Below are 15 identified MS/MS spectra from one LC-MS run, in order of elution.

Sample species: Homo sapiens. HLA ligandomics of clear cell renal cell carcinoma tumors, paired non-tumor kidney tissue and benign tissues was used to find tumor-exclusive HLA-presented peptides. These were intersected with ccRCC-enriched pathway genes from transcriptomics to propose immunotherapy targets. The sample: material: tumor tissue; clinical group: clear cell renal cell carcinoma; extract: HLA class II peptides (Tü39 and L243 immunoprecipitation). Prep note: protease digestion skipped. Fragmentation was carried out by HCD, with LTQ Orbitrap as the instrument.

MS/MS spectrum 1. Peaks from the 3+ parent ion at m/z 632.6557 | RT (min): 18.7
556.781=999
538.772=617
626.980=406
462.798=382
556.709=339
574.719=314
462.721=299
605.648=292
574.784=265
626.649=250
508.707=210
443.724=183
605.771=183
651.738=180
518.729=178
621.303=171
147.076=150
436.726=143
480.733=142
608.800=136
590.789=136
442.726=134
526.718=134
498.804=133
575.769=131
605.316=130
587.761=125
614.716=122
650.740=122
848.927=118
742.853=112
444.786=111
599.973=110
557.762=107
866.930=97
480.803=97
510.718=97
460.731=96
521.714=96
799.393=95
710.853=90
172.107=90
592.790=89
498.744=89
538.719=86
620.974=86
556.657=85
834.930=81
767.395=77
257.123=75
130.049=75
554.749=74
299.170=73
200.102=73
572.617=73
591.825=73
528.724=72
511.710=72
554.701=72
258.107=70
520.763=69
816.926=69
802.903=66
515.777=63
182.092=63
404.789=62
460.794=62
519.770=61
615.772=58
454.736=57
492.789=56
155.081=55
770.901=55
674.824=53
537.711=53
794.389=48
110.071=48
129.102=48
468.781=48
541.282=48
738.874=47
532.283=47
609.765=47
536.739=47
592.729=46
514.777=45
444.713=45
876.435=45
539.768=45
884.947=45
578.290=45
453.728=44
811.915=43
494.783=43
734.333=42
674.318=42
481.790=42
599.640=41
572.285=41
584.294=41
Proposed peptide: QAVLHM[Oxidation]EQRKQQQQQ
How sure: 90%
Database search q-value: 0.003; Protein: Nucleobindin-1 (NUCB1, Q02818); Residues: 391-405; Observed mass: 1894.945 Da
Peaks accounted for:
626.98  precursor-17^3
626.65  precursor-18^3
147.08  y1
848.93  y13^2
742.85  y11^2
866.93  b14-17^2
799.39  y12^2
710.85  y11-64^2
172.11  a2
767.40  y12-64^2
257.12  y2-18
130.05  y1-17
299.17  b3
200.10  b2
258.11  y2-17
816.93  y13-64^2
802.90  b13-17^2
182.09  b2-18
674.82  y10^2 M+1
110.07  imm H
738.87  b12-17^2
532.28  b5-17
734.33  y11-17^2
674.32  y10^2

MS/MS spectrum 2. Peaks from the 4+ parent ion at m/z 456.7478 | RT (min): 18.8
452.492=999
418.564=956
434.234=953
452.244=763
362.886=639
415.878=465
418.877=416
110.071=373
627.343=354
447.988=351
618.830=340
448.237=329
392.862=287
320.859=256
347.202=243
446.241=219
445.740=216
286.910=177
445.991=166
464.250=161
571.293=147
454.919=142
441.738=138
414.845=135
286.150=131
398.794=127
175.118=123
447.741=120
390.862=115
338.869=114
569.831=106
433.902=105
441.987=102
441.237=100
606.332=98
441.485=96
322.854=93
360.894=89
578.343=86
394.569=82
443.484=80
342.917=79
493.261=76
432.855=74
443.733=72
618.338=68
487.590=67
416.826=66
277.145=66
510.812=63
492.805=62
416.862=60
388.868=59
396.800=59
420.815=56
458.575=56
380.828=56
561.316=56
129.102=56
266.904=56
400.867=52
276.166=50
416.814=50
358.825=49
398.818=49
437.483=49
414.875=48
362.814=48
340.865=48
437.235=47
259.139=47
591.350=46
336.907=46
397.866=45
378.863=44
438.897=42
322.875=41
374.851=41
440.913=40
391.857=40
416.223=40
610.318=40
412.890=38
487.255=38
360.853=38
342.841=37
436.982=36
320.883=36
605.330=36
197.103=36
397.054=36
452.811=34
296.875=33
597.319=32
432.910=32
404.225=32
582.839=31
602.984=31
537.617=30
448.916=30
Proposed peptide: GRRTLRVQGNDHSATR
How sure: 90%
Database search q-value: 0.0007; Protein: Inter-alpha-trypsin inhibitor heavy chain H4 (ITIH4, Q14624); Residues: 893-908; Observed mass: 1822.962 Da
Peaks accounted for:
452.49  precursor-17^4
418.56  b11^3
434.23  y4
452.24  precursor-18^4
110.07  imm H
627.34  b11^2
618.83  b11-17^2
347.20  y3
464.25  b12^3
571.29  y5
286.15  y5^2
175.12  y1
569.83  b10^2
493.26  b13^3
618.34  b11-18^2
277.15  y5-18^2
561.32  b10-17^2
276.17  y2
259.14  y2-17
416.22  y4-18
197.10  b2-17
537.62  y14^3

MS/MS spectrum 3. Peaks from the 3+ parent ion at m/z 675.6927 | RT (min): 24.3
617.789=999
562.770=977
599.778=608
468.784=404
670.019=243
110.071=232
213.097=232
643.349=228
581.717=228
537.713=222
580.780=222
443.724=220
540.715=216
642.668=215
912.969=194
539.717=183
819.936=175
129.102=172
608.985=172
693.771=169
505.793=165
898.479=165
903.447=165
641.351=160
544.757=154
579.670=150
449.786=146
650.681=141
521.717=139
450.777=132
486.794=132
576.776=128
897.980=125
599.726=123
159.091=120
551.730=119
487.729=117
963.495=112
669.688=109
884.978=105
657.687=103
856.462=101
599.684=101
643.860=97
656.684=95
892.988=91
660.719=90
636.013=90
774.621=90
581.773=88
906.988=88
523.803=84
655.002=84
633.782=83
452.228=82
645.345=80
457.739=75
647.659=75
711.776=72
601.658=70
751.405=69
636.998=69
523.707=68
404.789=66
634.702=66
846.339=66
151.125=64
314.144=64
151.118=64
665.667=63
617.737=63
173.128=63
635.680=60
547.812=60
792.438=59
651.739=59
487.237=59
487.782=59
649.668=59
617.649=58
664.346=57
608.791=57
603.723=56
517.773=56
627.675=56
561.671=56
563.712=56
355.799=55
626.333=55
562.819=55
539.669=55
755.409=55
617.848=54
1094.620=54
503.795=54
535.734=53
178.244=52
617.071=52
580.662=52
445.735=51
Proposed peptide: VTWHKRGGSLPARHQTHG
How sure: 90%
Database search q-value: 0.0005; Protein: Basement membrane-specific heparan sulfate proteoglycan core protein (HSPG2, P98160); Residues: 2183-2200; Observed mass: 2024.056 Da
Peaks accounted for:
670.02  precursor-17^3
110.07  imm H
213.10  y2
642.67  y17^3
912.97  y16^2
819.94  y15^2
608.99  y16^3
898.48  b16-17^2
903.45  y8
897.98  b16-18^2
159.09  imm W
963.50  y17^2
669.69  precursor-18^3
856.46  b15^2
906.99  b16^2
452.23  y8^2
751.41  y14^2
314.14  y3
173.13  a2
792.44  b14^2

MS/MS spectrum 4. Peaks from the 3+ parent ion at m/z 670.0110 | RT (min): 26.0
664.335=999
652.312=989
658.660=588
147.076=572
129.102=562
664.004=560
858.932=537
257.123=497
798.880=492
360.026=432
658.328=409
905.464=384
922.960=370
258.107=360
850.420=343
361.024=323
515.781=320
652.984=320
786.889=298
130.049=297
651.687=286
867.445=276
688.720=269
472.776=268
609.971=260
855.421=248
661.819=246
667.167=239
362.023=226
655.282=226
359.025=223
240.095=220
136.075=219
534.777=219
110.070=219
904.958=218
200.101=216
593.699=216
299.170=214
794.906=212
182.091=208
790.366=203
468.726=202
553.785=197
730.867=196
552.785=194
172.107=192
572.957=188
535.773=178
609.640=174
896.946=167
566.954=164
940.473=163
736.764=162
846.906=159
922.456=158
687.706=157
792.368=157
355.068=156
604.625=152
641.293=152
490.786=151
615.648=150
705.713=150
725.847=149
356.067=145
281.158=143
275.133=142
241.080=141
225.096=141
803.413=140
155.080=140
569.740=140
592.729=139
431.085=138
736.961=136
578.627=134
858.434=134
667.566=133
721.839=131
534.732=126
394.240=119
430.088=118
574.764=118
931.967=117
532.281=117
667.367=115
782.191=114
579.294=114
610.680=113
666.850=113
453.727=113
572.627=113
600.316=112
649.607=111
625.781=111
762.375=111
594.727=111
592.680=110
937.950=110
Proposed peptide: QAVLHMEQRKQQQQQQ
How sure: 99%
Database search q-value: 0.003; Protein: Nucleobindin-1 (NUCB1, Q02818); Residues: 391-406; Observed mass: 2007.011 Da
Peaks accounted for:
664.34  precursor-17^3
147.08  y1
664.00  precursor-18^3
858.93  b14-17^2
257.12  y2-18
798.88  y12^2
905.46  y14^2 M+1
922.96  b15-17^2
258.11  y2-17
130.05  y1-17
867.45  b14^2
855.42  y13^2
110.07  imm H
904.96  y14^2
200.10  b2
299.17  b3
794.91  b13-17^2
182.09  b2-18
790.37  y12-17^2
730.87  b12-17^2
172.11  a2
940.47  y15^2
846.91  y13-17^2
922.46  b15-18^2
792.37  b7-17
281.16  b3-18
275.13  y2
803.41  b13^2
858.43  b14-18^2
721.84  y11-17^2
394.24  b4-18
931.97  y15-17^2
532.28  b5-17
666.85  b11-17^2
600.32  y9^2

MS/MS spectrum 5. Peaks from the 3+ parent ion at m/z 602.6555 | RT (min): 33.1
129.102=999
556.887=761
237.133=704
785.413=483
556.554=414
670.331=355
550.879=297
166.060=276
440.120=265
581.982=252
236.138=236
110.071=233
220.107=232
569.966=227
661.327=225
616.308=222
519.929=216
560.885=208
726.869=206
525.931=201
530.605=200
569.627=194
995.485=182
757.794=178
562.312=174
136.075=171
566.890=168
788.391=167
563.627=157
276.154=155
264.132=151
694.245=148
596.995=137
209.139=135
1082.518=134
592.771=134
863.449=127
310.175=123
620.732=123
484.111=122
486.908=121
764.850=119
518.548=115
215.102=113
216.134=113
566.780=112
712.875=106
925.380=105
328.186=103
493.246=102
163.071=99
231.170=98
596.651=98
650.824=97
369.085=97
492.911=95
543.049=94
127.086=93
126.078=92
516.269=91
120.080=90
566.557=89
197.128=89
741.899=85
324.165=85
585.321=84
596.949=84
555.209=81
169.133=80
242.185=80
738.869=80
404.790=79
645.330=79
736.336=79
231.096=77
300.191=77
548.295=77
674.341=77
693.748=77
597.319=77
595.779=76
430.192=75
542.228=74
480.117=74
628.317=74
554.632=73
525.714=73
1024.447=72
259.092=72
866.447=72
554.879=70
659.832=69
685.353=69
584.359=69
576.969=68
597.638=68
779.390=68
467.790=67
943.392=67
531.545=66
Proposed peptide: VHSAPRSGAPAAESKEIV
How sure: 90%
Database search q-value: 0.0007; Protein: 14 kDa phosphohistidine phosphatase (PHPT1, Q9NRX4); Residues: 27-44; Observed mass: 1804.945 Da
Peaks accounted for:
237.13  b2
785.41  y16^2
110.07  imm H
569.97  y17^3 M+1
616.31  b13^2
569.63  y17^3
788.39  b16^2
209.14  a2
863.45  b9
231.17  y2
596.65  precursor-18^3
650.82  b14-18^2
516.27  b11^2
741.90  y15^2
324.17  b3
659.83  b14^2
779.39  b16-18^2

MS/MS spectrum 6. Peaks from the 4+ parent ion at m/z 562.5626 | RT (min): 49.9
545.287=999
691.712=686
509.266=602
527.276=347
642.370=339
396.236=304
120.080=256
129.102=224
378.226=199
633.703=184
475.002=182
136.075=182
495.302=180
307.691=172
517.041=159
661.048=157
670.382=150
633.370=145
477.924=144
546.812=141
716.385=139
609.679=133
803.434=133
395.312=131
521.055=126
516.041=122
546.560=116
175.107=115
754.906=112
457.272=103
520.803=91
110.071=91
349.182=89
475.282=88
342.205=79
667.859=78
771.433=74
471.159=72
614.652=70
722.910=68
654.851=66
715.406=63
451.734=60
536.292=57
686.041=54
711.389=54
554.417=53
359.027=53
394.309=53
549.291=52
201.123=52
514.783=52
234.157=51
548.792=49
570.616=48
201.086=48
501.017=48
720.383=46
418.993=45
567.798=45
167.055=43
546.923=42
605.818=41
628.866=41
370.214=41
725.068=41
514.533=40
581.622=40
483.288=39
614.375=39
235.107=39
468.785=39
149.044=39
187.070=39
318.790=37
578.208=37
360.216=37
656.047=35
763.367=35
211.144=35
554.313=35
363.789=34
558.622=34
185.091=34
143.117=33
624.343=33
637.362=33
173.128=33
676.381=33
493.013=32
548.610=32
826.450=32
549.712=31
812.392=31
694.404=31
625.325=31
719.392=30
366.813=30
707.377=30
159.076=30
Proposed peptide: APRAVFPSIVGRPRHQGVM[Oxidation]VG
How sure: 90%
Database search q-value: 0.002; Observed mass: 2246.221 Da
Peaks accounted for:
691.71  b19^3
642.37  b6
396.24  b4
120.08  imm F
378.23  b4-18
495.30  b5
546.81  precursor-64^4 M+1
609.68  b17^3
803.43  y15^2
546.56  precursor-64^4
175.11  y2
754.91  y14^2
110.07  imm H
771.43  y15-64^2
722.91  y14-64^2
654.85  y12^2
711.39  y13^2
370.21  b7^2
614.38  a6
826.45  b8

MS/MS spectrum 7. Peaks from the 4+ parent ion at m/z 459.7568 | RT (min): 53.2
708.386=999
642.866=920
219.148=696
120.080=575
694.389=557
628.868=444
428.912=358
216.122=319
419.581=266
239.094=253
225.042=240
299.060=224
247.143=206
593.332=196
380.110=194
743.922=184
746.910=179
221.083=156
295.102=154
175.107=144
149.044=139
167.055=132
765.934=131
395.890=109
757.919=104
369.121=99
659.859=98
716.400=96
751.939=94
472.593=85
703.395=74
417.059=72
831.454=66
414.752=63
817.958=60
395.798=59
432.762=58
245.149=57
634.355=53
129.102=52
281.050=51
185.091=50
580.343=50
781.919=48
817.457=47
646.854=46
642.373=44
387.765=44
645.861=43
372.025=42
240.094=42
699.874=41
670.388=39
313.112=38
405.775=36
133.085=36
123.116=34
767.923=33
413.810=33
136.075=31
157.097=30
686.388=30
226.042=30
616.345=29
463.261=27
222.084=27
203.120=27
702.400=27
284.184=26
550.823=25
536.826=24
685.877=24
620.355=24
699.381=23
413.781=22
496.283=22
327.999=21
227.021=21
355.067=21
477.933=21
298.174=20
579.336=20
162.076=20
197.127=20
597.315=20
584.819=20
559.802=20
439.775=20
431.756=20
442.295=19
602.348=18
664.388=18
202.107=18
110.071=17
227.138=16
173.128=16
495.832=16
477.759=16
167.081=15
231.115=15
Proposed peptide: VFPSIVGRPRHQGVMVG
How sure: 99%
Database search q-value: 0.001; Observed mass: 1834.998 Da
Peaks accounted for:
219.15  a2
120.08  imm F
247.14  b2
746.91  y14^2
175.11  y2
765.93  b14^2
716.40  b13^2
703.40  y13^2
831.45  b15^2
646.85  y12^2
157.10  y2-18
477.93  b13^3
298.17  int. PSI
597.32  y11^2
110.07  imm H

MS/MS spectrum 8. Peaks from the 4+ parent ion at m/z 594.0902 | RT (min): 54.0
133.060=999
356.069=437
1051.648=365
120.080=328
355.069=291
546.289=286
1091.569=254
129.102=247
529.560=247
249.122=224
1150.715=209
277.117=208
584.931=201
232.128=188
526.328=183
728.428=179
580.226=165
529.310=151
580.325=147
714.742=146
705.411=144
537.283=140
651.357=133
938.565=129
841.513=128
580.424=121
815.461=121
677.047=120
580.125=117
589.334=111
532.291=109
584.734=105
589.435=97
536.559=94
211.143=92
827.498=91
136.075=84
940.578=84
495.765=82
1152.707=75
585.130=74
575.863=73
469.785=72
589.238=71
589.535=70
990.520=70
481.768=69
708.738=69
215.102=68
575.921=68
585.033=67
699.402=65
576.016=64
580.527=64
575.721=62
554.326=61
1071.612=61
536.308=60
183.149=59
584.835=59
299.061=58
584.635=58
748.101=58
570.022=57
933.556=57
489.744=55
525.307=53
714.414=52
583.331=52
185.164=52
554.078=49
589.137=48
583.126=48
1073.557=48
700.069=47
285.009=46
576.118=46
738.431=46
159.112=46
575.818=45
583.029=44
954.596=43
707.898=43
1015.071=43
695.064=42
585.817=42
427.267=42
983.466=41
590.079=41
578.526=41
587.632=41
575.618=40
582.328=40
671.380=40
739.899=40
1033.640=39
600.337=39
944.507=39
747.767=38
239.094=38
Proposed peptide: FEKSKEQLTPLIKKAGTELVN
How sure: 90%
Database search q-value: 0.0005; Protein: Apolipoprotein A-II (APOA2, P02652); Residues: 65-85; Observed mass: 2372.332 Da
Peaks accounted for:
133.06  y1
120.08  imm F
546.29  b9^2
1091.57  b9
249.12  a2
277.12  b2
232.13  y2
714.74  b19^3
537.28  b9-18^2
651.36  b11^2
677.05  b18^3
495.77  b8^2
990.52  b8
215.10  y2-17
1071.61  b19^2
748.10  b20^3 M+1
1073.56  b9-18
707.90  b12^2
1015.07  b18^2
747.77  b20^3

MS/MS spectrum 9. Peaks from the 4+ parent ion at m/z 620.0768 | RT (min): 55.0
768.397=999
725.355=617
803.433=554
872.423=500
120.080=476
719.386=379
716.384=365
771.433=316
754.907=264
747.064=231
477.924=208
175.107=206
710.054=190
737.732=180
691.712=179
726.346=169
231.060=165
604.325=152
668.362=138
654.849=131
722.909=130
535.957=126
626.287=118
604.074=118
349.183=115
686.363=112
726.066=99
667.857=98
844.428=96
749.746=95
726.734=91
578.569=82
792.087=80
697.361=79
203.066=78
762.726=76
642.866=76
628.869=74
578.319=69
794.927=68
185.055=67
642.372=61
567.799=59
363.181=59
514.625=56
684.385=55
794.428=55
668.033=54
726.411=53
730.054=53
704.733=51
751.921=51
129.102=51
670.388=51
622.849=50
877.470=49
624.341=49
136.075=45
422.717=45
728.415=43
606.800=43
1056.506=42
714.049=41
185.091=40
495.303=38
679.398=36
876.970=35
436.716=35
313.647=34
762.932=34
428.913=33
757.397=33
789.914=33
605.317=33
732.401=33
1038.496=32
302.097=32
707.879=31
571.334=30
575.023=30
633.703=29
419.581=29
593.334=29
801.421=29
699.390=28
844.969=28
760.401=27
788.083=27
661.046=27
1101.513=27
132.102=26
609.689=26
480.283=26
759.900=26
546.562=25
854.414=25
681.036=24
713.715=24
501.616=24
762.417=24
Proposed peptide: DDAPRAVFPSIVGRPRHQGVM[Oxidation]VG
How sure: 99%
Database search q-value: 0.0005; Observed mass: 2476.278 Da
Peaks accounted for:
768.40  b21^3
725.36  b7
803.43  y15^2
872.42  b8
120.08  imm F
719.39  b20^3
771.43  y15-64^2
754.91  y14^2
175.11  y2
231.06  b2
604.33  precursor-64^4 M+1
654.85  y12^2
722.91  y14-64^2
535.96  y15^3
626.29  b6
604.07  precursor-64^4
686.36  b19^3
726.07  y20^3
844.43  a8
749.75  y21^3
697.36  a7
203.07  a2
794.93  y15-17^2
363.18  b7^2
794.43  y15-18^2
622.85  y12-64^2
877.47  y16^2 M+1
1056.51  b10
185.09  int. PS
876.97  y16^2
436.72  b8^2
313.65  b6^2
789.91  b15^2
605.32  y11^2
1038.50  b10-18
302.10  b3
571.33  int. PRAVF
801.42  b22^3
844.97  y16-64^2
788.08  y22^3
854.41  b8-18

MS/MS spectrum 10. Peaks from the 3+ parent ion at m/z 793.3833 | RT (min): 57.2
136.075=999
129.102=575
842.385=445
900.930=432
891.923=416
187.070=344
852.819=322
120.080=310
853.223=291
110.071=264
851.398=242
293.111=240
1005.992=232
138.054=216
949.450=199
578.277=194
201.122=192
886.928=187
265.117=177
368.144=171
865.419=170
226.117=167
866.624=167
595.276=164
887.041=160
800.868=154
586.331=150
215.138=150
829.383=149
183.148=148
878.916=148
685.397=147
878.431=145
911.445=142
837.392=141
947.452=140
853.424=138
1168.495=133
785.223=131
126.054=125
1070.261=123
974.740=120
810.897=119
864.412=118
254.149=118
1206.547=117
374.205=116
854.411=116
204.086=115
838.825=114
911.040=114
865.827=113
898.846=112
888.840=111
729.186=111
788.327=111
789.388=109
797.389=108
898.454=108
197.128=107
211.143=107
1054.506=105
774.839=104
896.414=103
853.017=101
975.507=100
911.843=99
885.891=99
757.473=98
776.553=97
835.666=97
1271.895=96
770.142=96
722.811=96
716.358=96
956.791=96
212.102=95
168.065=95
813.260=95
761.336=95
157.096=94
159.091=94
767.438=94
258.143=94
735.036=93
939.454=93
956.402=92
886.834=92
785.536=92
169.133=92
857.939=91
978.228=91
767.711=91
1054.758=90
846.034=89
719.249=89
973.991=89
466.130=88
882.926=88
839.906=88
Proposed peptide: GRTTGIVM[Oxidation]DSGDGVTHTVPIYEG
How sure: 90%
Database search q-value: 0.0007; Observed mass: 2377.128 Da
Peaks accounted for:
136.08  imm Y
842.39  b17-18^2
900.93  b18^2
891.92  b18-18^2
187.07  y2-18
110.07  imm H
851.40  b17^2
1005.99  b20^2
949.45  b19^2
578.28  y5
368.14  y3
800.87  b16^2
586.33  b6
685.40  b7
947.45  b9
1206.55  b12
374.21  int. PIY
258.14  int. GVT

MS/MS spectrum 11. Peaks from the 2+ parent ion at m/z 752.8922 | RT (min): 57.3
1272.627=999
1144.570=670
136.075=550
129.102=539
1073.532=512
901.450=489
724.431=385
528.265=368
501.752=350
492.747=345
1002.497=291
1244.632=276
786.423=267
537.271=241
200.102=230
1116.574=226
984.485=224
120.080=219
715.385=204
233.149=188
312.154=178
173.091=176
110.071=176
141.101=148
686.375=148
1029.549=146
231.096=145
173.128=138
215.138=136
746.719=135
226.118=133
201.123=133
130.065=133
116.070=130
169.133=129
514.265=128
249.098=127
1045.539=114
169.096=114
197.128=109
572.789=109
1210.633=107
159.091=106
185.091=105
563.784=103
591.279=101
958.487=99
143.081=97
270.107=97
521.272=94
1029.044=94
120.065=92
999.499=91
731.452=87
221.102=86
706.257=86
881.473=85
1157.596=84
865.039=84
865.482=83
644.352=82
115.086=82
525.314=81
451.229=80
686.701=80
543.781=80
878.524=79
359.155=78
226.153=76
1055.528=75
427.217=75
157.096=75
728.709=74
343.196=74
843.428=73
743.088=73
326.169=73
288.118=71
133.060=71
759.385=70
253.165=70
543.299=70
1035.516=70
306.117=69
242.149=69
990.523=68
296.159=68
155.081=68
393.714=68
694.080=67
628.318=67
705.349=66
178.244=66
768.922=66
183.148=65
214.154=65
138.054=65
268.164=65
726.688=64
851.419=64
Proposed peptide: LRSWTAADTAAQIT
How sure: 99%
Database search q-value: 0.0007; Observed mass: 1503.770 Da
Peaks accounted for:
1272.63  b12
1144.57  b11
1073.53  b10
901.45  b8
528.27  b10-18^2
501.75  b9^2
492.75  b9-18^2
1002.50  b9
1244.63  a12
786.42  b7
537.27  b10^2
200.10  int. AQ
1116.57  a11
984.49  b9-18
715.39  b6
233.15  y2
173.09  int. TA
215.14  y2-18
1045.54  a10
572.79  b11^2
159.09  imm W
563.78  b11-18^2
143.08  int. AA
270.11  int. ADT-18
120.07  y1
644.35  b5
115.09  int. AA-28
451.23  b8^2
359.16  int. TAAD
1055.53  b10-18
343.20  y3-18
288.12  int. ADT
253.17  b2-17
543.30  b4
242.15  int. QI
155.08  int. TA-18
393.71  b7^2
214.15  int. QI-28

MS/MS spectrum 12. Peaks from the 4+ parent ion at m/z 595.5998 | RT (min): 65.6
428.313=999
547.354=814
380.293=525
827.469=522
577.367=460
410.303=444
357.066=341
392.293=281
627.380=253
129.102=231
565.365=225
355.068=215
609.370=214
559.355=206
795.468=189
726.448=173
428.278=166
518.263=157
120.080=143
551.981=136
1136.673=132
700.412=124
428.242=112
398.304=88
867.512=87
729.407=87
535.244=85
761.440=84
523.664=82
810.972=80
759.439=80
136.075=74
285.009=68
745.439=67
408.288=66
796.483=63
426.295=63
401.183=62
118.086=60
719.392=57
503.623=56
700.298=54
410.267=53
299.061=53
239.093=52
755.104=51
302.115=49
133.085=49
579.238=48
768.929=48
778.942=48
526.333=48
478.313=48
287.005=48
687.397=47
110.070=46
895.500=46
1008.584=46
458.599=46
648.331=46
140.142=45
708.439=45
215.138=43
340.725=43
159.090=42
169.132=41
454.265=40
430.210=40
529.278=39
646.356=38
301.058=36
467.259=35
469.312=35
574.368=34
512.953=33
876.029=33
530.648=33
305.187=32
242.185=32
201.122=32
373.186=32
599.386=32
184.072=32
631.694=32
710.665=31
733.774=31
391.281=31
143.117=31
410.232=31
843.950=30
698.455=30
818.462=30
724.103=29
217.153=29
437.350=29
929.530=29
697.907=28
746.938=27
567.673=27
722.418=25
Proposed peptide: KIGGIGTVPVGRVETGVLKPGM[Oxidation]VV
How sure: 98%
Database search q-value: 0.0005; Observed mass: 2378.370 Da
Peaks accounted for:
827.47  y16^2
627.38  b7
609.37  b7-18
795.47  y16-64^2
726.45  b8
518.26  y5
551.98  y16^3
867.51  b18^2
729.41  y14^2
761.44  b16^2
810.97  b17^2
759.44  y7
401.18  int. PGM[Oxidation]V
118.09  y1
302.12  int. PGM[Oxidation]
778.94  y15^2
526.33  b6
708.44  b8-18
454.27  y5-64
430.21  int. KPGM[Oxidation]
646.36  y6
469.31  b5
305.19  b7-18^2
242.19  b2
599.39  a7
698.46  a8
818.46  y16-18^2
217.15  y2
746.94  y15-64^2

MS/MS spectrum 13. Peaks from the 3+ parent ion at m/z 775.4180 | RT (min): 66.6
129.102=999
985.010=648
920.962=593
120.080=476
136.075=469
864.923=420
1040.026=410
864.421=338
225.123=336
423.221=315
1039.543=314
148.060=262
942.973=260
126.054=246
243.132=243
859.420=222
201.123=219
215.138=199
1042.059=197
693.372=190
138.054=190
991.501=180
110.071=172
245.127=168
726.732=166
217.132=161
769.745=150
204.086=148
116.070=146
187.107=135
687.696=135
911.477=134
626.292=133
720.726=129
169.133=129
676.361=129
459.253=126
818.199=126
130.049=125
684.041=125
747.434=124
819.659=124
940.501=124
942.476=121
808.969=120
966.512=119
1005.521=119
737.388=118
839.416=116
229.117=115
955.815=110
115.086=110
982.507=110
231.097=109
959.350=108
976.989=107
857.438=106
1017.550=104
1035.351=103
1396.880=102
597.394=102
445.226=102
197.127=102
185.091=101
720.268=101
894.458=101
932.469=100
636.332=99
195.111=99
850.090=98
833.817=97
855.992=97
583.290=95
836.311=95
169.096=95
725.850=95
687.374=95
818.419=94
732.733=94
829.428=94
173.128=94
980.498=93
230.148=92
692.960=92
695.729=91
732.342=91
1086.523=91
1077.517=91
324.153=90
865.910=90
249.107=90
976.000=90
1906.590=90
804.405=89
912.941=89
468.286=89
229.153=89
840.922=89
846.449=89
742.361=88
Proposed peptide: [Acetyl]-SILKIHAREIFDSRGNPTVE
How sure: 90%
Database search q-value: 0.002; Protein: Alpha-enolase (ENO1, P06733); Residues: 2-21; Observed mass: 2323.232 Da
Peaks accounted for:
985.01  y17^2
920.96  y16^2
120.08  imm F
864.92  y15^2 M+1
864.42  y15^2
225.12  b2-18
148.06  y1
243.13  b2
859.42  y8
215.14  a2
110.07  imm H
130.05  b1
940.50  b16^2
229.12  y2-18
597.39  b5
445.23  y4
976.00  y17-18^2

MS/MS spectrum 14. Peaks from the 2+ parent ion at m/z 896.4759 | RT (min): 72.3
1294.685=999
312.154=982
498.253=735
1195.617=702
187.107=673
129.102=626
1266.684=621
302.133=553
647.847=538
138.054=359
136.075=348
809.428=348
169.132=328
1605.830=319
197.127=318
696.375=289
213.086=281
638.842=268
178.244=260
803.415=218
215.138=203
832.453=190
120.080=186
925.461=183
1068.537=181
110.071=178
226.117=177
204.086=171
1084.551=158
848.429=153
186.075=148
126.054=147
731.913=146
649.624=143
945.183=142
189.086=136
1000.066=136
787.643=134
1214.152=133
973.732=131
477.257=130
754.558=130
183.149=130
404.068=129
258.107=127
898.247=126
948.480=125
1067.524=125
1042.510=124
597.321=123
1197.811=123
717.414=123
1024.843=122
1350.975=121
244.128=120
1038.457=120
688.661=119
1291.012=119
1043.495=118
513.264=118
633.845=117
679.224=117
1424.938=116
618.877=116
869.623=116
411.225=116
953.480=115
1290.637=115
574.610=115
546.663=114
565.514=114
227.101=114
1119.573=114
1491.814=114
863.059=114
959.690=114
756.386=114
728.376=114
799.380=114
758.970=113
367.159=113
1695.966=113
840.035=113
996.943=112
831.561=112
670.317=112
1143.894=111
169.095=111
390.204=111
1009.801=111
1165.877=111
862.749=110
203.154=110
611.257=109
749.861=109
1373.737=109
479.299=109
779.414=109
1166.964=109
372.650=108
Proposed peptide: [Gln->pyro-Glu]-QIWRIEGSNKVPVDPA
How sure: 99%
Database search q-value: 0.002; Protein: Gelsolin (GSN, P06396); Residues: 448-463; Observed mass: 1790.937 Da
Peaks accounted for:
1294.69  b11
312.15  int. PVD
498.25  y5
1195.62  b10
187.11  y2
1266.68  a11
302.13  y3
647.85  b11^2
809.43  b6
1605.83  b14
197.13  a2
696.38  b12^2
638.84  b11-18^2
803.42  b14^2
1067.52  b9
597.32  y6
411.23  y8-18^2
953.48  b8
169.10  y2-18
1373.74  b12-18

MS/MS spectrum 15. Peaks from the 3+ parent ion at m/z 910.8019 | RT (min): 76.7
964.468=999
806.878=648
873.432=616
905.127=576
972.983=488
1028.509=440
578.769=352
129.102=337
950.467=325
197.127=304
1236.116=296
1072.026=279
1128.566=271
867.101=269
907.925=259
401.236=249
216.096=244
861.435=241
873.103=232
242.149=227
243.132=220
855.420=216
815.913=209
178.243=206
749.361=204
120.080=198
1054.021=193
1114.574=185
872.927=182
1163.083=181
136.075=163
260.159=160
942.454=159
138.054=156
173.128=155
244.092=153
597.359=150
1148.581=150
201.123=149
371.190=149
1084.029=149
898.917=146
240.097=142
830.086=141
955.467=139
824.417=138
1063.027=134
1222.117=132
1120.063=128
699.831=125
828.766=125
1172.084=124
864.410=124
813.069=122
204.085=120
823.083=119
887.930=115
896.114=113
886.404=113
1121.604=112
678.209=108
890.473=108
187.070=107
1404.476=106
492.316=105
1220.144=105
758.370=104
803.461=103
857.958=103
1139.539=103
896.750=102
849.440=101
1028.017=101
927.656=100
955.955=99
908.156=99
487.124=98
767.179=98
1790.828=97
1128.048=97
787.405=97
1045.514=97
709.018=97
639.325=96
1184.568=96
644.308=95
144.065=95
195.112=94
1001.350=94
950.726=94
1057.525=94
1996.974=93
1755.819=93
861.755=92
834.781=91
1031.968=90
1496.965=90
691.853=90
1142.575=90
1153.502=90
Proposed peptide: DDANVVRDRDLEVDTTLKSLSQQI
How sure: 90%
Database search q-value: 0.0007; Protein: Collagen alpha-1(I) chain (COL1A1, P02452); Residues: 1219-1242; Observed mass: 2729.384 Da
Peaks accounted for:
964.47  b17^2
806.88  b14^2
905.13  precursor-17^3
1028.51  b18^2
578.77  b10^2
1236.12  b22^2
1072.03  b19^2
1128.57  b20^2
907.93  b16^2
242.15  y2-18
243.13  y2-17
749.36  b13^2
1163.08  b21-18^2
260.16  y2
371.19  y3-17
898.92  b16-18^2
955.47  b17-18^2
1063.03  b19-18^2
1120.06  b20-17^2
699.83  b12^2
1172.08  b21^2
803.46  y7
955.96  b17-17^2